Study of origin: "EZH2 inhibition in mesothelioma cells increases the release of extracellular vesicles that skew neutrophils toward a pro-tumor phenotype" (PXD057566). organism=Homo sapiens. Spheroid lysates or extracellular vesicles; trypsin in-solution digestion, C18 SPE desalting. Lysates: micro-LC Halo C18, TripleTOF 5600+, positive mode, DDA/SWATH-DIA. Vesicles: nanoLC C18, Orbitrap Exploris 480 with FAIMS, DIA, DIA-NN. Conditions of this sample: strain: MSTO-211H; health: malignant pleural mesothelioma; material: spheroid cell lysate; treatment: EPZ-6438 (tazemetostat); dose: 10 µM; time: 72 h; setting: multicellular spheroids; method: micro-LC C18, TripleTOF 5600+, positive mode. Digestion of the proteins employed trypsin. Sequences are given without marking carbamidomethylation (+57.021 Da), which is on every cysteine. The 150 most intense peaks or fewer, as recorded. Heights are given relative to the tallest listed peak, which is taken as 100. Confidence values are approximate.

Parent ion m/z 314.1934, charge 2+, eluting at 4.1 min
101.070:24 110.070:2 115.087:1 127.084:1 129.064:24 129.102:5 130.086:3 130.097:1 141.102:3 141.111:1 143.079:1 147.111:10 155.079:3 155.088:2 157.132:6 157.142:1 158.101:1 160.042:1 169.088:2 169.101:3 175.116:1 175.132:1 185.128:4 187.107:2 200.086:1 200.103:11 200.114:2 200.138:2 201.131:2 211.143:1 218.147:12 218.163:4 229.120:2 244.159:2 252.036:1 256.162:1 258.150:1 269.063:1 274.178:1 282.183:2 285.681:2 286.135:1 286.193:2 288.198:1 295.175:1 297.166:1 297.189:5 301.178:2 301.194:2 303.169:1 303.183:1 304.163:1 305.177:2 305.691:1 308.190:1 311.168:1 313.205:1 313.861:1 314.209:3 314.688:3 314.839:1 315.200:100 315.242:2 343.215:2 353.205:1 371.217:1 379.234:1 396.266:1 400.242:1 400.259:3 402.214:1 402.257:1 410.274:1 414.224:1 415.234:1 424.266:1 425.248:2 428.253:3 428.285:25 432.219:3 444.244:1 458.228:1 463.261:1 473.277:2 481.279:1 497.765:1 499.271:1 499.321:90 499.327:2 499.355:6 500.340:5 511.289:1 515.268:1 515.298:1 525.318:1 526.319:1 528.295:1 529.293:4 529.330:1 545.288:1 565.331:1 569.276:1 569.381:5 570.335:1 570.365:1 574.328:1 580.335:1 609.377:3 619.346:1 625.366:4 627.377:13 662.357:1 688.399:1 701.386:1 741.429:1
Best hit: GAAIPAK
Confidence in the match: very high
Theoretical neutral mass: 626.3752 Da
Precursor error: -4.6 ppm
Bonds covered: 5 of 6
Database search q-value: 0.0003
Protein: Nucleolin (NCL, P19338)
Residues: 126-132
Organism: Homo sapiens
Precursor neutral mass: 626.372 Da
Order not shown by the fragments: I4-P5
Marked peaks: y1 at 147.11; y2 at 218.15; y4 at 428.29; y5 at 499.33; y6 at 570.37; y6^2 at 285.68; b2 at 129.06; b3 at 200.10; b6 at 481.28; y1-H2O at 129.10; y1-NH3 at 130.09; y2-H2O at 200.14; y3-H2O at 297.19; y4-H2O at 410.27; b4-H2O at 295.18; b6-H2O at 463.26; a2 at 101.07; prec at 627.38; AAI internal at 256.16